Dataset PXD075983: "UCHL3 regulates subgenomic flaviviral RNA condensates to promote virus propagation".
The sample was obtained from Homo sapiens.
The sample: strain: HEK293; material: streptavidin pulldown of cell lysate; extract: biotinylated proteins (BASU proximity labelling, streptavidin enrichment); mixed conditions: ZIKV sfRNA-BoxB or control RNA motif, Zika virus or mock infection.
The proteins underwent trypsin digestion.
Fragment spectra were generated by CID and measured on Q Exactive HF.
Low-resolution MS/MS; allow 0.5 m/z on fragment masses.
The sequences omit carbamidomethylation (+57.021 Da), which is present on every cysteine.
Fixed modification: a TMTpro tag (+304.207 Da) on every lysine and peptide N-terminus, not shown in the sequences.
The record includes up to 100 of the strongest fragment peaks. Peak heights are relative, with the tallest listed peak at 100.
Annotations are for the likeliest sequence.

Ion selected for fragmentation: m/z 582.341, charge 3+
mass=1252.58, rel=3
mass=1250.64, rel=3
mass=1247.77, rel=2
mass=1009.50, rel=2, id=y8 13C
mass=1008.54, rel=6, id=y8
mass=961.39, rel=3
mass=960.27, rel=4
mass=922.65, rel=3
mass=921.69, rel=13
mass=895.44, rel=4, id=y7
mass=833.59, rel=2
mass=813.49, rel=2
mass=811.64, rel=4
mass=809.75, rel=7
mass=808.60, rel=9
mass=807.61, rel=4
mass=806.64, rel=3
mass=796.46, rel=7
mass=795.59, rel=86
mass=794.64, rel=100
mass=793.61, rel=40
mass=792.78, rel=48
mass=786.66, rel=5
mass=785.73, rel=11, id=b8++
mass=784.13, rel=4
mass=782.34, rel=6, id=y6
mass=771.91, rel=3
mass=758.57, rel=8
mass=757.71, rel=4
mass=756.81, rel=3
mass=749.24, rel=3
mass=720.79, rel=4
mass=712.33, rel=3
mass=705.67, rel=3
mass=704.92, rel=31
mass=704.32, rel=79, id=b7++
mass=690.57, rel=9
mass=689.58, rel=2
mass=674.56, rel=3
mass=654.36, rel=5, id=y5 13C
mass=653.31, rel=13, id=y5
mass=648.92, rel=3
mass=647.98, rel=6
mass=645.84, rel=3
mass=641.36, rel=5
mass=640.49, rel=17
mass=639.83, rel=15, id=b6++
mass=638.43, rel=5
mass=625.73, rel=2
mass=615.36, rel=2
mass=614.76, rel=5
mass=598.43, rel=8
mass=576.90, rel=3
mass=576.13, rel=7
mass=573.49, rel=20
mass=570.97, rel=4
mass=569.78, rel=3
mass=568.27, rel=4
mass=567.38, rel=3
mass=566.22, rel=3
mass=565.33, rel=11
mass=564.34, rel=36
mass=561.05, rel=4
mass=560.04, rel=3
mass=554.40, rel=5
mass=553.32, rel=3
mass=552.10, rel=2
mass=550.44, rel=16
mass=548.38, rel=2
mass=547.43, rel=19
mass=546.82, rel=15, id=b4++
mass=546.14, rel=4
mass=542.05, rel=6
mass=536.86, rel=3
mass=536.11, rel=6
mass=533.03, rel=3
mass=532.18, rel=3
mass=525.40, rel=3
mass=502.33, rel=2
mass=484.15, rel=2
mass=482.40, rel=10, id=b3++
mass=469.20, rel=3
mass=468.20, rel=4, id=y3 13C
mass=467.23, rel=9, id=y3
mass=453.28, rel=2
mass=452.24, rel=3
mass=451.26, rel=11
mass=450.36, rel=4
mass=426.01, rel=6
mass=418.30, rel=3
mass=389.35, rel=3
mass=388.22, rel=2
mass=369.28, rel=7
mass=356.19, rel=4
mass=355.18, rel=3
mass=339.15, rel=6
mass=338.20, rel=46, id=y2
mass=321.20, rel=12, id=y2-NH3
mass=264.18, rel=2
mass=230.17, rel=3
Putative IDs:
- KLLEGEEYR, probability 99%
Modifications: only the fixed ones
Molecular formula: C66[13C]14H131N15[15N]4O23
Monoisotopic mass: 1744.0016 Da
Cleavages seen: 7 of 8
Order not shown by the fragments: G5-E6